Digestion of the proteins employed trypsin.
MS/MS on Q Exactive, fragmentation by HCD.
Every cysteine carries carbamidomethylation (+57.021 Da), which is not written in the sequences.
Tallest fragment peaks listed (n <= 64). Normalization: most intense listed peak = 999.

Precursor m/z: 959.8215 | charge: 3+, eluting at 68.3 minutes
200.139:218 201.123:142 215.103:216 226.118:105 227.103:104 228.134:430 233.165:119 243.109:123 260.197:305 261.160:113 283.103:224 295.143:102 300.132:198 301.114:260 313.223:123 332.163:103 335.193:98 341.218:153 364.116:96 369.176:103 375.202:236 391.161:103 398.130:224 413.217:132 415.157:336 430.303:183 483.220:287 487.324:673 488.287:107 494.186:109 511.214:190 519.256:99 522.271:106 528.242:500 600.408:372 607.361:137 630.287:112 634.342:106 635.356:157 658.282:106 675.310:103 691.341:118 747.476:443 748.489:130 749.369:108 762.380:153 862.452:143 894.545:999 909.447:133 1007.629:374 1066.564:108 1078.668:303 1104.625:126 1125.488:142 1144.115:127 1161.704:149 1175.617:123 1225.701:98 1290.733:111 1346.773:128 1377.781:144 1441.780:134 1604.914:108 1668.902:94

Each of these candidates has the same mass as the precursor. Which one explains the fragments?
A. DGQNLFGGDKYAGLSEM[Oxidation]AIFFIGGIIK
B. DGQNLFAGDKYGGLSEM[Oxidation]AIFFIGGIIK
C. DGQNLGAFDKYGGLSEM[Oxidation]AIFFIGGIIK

Select B (DGQNLFAGDKYGGLSEM[Oxidation]AIFFIGGIIK).

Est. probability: 0.99
Assignments:
internal NL-CO	200.139
internal LS	201.123
internal NL	228.134
internal LF-CO	233.165
internal QN	243.109
y2	260.197
internal LF	261.160
b3-H2O	283.103
internal FF	295.143
internal GQN	300.132
b3	301.114
internal M[Oxidation]AI	332.163
internal IGGI	341.218
internal SEM[Oxidation]	364.116
internal NLF	375.202
internal FAGD	391.161
b4-NH3	398.130
internal GQNL	413.217
b4	415.157
y4	430.303
y5	487.324
b5-NH3	511.214
b5	528.242
y6	600.408
b6-NH3	658.282
b6	675.310
y7	747.476
y8	894.545
y9	1007.629
y20²⁺	1066.564
y10	1078.668
y11-CH4SO	1161.704
y22²⁺	1175.617
y11	1225.701
y13-CH4SO	1377.781
y13	1441.780
y16-CH4SO	1604.914
y16	1668.902